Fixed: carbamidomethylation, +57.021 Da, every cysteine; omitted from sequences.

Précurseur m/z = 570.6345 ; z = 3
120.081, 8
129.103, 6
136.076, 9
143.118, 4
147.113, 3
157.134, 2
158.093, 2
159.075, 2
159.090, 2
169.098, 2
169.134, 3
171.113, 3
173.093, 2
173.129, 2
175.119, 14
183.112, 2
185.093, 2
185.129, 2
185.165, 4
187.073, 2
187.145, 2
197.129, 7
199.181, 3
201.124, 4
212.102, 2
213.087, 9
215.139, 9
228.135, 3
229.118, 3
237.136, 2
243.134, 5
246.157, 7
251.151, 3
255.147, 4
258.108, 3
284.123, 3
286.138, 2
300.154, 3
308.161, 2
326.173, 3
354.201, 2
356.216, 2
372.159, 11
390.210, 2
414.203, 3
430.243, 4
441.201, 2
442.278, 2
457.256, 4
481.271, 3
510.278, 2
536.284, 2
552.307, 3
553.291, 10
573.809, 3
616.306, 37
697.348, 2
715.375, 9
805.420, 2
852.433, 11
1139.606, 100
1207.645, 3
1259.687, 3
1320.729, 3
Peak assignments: y(1) 175.119, y(3) 390.210, y(5) 616.306, y(6) 715.375, y(7) 852.433, y(10) 1207.645, y(11) 1320.729, b(2) 243.134, y(1)-NH3 158.093, b(3)-CH4SO 326.173, b(3)-H2O 372.159, a(2) 215.139, int(IEL) 356.216
Peptide: ELM[Oxidation]IELLHVPETNR
Confidence in the match: almost certain
Modified residues: oxidation on M3
Theoretical neutral mass: 1708.8818 Da
Share of listed intensity explained: 29%
Bond coverage: 8 of 13
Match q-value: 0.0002
From protein: Pentachlorophenol 4-monooxygenase (pcpB4, A0ABY3YST9)
Residues whose order the peaks leave open: E1-L2, E5-L7, P10-E11, T12-N13

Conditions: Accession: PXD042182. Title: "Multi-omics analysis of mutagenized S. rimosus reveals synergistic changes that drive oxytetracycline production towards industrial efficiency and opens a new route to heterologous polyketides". organism=Streptomyces rimosus subsp. rimosus. Recorded for this sample: material: cells. The protein sample was treated with trypsin for digestion. The mass spectrometer was Q Exactive HF. Charge deconvolution was applied to those fragments whose charge was readable.